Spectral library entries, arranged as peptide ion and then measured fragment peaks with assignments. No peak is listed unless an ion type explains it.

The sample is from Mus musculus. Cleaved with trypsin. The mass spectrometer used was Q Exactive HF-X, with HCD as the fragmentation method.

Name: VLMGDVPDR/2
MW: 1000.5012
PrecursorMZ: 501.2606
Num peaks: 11
104.053 23 Imm-M
158.092 11 y1-NH3
175.119 74 y1
185.165 100 a2
213.160 51 b2
387.200 21 y3
486.268 46 y4
601.300 10 y5
658.316 49 y6
789.358 90 y7
902.442 10 y8
P(correct): 0.99